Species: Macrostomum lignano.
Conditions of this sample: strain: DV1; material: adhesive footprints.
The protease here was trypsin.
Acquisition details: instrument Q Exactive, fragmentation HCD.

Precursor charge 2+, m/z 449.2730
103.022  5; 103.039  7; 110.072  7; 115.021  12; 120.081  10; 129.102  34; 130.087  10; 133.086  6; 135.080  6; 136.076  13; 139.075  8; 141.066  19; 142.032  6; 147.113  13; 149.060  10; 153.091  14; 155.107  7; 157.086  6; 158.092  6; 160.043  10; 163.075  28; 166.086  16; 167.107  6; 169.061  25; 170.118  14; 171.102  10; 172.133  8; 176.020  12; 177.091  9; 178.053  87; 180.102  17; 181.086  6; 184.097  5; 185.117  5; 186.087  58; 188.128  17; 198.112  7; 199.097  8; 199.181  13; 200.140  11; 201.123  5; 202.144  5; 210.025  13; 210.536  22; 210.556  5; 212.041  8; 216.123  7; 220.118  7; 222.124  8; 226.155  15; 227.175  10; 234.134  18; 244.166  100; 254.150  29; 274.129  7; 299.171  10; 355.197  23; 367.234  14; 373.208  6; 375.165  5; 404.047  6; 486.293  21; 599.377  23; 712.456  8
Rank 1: ANILIEPK (99%)
Modified residues: none | Chemical formula: C41H72N10O12 | Monoisotopic mass: 896.5331 Da | Intensity explained: 37% | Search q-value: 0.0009 | Residues the ladder does not order: A1-N2
Interpreted peaks:
103.022  5 [unassigned]; 103.039  7 [unassigned]; 110.072  7 [unassigned]; 115.021  12 [unassigned]; 120.081  10 [unassigned]; 129.102  34 [y1-H2O]; 130.087  10 [y1-NH3]; 133.086  6 [unassigned]; 135.080  6 [unassigned]; 136.076  13 [unassigned]; 139.075  8 [unassigned]; 141.066  19 [unassigned]; 142.032  6 [unassigned]; 147.113  13 [y1]; 149.060  10 [unassigned]; 153.091  14 [unassigned]; 155.107  7 [unassigned]; 157.086  6 [unassigned]; 158.092  6 [a2]; 160.043  10 [unassigned]; 163.075  28 [unassigned]; 166.086  16 [unassigned]; 167.107  6 [unassigned]; 169.061  25 [b2-NH3]; 170.118  14 [unassigned]; 171.102  10 [unassigned]; 172.133  8 [unassigned]; 176.020  12 [unassigned]; 177.091  9 [unassigned]; 178.053  87 [unassigned]; 180.102  17 [unassigned]; 181.086  6 [unassigned]; 184.097  5 [unassigned]; 185.117  5 [unassigned]; 186.087  58 [b2]; 188.128  17 [unassigned]; 198.112  7 [unassigned]; 199.097  8 [unassigned]; 199.181  13 [unassigned]; 200.140  11 [unassigned]; 201.123  5 [unassigned]; 202.144  5 [unassigned]; 210.025  13 [unassigned]; 210.536  22 [unassigned]; 210.556  5 [unassigned]; 212.041  8 [unassigned]; 216.123  7 [unassigned]; 220.118  7 [unassigned]; 222.124  8 [unassigned]; 226.155  15 [y2-H2O]; 227.175  10 [unassigned]; 234.134  18 [unassigned]; 244.166  100 [y2]; 254.150  29 [unassigned]; 274.129  7 [unassigned]; 299.171  10 [b3]; 355.197  23 [y3-H2O]; 367.234  14 [unassigned]; 373.208  6 [y3]; 375.165  5 [unassigned]; 404.047  6 [unassigned]; 486.293  21 [y4]; 599.377  23 [y5]; 712.456  8 [y6]